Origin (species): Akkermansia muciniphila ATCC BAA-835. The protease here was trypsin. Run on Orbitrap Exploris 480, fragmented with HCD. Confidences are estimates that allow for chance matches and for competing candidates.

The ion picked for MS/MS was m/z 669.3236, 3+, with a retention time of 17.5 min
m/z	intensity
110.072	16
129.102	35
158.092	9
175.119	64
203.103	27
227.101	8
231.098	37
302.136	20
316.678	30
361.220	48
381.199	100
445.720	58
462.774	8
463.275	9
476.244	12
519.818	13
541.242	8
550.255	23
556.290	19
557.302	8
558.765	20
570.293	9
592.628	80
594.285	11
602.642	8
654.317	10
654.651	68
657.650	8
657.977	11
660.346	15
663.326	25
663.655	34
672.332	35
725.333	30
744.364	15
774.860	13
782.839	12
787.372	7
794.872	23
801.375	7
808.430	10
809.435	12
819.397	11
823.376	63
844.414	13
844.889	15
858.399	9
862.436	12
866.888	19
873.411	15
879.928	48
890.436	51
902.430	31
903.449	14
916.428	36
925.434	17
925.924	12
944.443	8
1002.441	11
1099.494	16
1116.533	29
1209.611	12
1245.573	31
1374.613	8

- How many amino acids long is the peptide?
  17 residues in total.

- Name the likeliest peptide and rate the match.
  TEAVRDFAPEEERDSVR
Confidence: very strong, 99%
Other possibilities: none found

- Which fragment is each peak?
  m/z 158.092: y1-17
m/z 175.119: y1
m/z 203.103: a2
m/z 227.101: internal PE
m/z 231.098: b2
m/z 302.136: b3
m/z 316.678: y5^2
m/z 361.220: y3
m/z 381.199: y6^2
m/z 445.720: b8^2
m/z 476.244: y4
m/z 550.255: b10-17^2
m/z 557.302: b5
m/z 558.765: b10^2
m/z 592.628: y15^3
m/z 594.285: y10^2
m/z 654.317: b6-18
m/z 663.326: precursor-18^3
m/z 663.655: precursor-17^3
m/z 672.332: b6
m/z 725.333: y12^2
m/z 744.364: y6-17
m/z 794.872: y13-17^2
m/z 819.397: b7
m/z 823.376: b14^2
m/z 844.414: y14-17^2
m/z 862.436: a8
m/z 866.888: b15^2
m/z 873.411: b8-17
m/z 879.928: y15-17^2
m/z 890.436: b8
m/z 916.428: b16^2
m/z 944.443: y16-17^2
m/z 1002.441: y8-17
m/z 1099.494: b10-17
m/z 1116.533: b10
m/z 1245.573: b11
m/z 1374.613: b12